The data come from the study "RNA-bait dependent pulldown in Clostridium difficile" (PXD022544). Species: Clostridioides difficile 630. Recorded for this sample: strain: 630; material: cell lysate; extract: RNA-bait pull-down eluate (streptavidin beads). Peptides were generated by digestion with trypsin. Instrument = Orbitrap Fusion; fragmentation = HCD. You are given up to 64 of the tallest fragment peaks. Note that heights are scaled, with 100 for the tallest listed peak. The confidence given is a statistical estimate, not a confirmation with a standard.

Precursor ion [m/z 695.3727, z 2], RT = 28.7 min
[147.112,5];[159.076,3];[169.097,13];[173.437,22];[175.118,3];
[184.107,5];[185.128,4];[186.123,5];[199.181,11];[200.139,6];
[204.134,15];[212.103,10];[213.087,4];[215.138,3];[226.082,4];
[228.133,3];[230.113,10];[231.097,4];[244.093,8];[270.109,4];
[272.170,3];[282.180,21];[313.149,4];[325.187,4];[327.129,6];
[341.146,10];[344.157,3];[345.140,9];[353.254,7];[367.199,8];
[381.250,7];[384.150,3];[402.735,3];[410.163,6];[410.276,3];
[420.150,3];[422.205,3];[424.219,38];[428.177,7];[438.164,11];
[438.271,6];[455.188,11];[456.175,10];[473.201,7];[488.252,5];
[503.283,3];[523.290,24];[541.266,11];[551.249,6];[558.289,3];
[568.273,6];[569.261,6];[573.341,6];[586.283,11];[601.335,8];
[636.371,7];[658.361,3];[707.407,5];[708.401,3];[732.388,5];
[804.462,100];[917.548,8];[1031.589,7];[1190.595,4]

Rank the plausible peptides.
AGTENIPAIVGYGK
Probability correct: 0.99

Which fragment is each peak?
y8 = 804.462, y4 = 424.219, y5 = 523.290, internal IPA = 282.180, y2 = 204.134, internal PA = 169.097, b5-H2O = 455.188, b6 = 586.283, b3 = 230.113, b4-H2O = 341.146, b5-NH3 = 456.175, b3-H2O = 212.103, internal TEN = 345.140, internal EN = 244.093, y9 = 917.548, internal PAIVGY = 601.335, y3 = 367.199, internal PAIV = 381.250, y6 = 636.371, b5 = 473.201, y10 = 1031.589, b6-NH3 = 569.261, b6-H2O = 568.273, internal PAIVG = 438.271, internal NI-CO = 200.139, internal TEN-H2O = 327.129, y2-H2O = 186.123, y1 = 147.112, y7 = 707.407, internal EN-H2O = 226.082, internal TE = 231.097, internal TE-H2O = 213.087, internal AI = 185.128, internal NIP = 325.187, y8++ = 402.735, internal NI = 228.133, a6 = 558.289, internal GT = 159.076

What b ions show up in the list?
b3, b5 and b6.

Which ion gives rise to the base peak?
Identity of m/z 804.462: y8 - the last 8 residues (PAIVGYGK), charge 1+.

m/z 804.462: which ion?
The annotation at m/z 804.462 is y8, which stands for the last 8 residues (PAIVGYGK), charge 1+.

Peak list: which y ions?
y1, y2, y3, y4, y5, y6, y7, y8, y9 and y10.